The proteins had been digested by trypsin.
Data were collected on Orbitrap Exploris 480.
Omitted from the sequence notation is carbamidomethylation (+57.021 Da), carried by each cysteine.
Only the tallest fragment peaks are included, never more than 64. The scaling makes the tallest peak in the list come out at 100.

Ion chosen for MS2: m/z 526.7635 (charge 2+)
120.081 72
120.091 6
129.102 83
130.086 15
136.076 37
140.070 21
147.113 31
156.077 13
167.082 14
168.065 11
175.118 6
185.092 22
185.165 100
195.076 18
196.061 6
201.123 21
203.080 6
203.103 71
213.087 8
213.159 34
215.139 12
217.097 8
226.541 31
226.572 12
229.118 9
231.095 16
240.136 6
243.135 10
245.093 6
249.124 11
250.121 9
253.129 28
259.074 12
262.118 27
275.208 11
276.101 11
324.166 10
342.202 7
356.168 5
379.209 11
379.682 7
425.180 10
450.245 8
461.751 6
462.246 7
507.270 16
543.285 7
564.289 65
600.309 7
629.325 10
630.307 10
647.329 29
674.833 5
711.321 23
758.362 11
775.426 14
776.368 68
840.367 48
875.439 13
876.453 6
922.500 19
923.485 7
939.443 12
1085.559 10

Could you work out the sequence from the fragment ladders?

The precursor at m/z 526.7635, charge 2+, has a neutral mass of 1051.512 Da.

From a start of water plus a proton (19.018), the y ions read from the C-terminal end:
y(n) 379.209: +360.191 = residues not identified by this step
y(n) 450.245: +71.036 = A
y(n) 507.270: +57.025 = G
y(n) 564.289: +57.019 = G
y(n) 711.321: +147.032 = M(+15.99)
y(n) 840.367: +129.046 = E
y(n) 939.443: +99.076 = V
Gap from the last y ion to MH+: 113.08 = L/I

b series, N-terminal residue first, counted from a proton (1.007):
b2 213.159: +212.152 = maybe L/I + V; order not shown
b3 342.202: +129.043 = E

Sequence with mass gaps: LVEM(+15.99)GGA<360.191>. L = Leu or Ile.

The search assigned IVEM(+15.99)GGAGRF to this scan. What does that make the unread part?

- GRF: calculated 360.191, observed 360.191
Calculated mass 1051.512 Da; observed 1051.512 Da.

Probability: 0.99
Peak identities: 185.165 is a2 | 120.081 is F immonium | 776.368 is y8-CH4SO | 564.289 is y6 | 840.367 is y8 | 213.159 is b2 | 647.329 is y7-CH4SO | 711.321 is y7 | 507.270 is y5 | 875.439 is y9-CH4SO | 939.443 is y9 | 379.209 is y3 | 324.166 is y7-CH4SO++ | 450.245 is y4 | 342.202 is b3 | 356.168 is y7++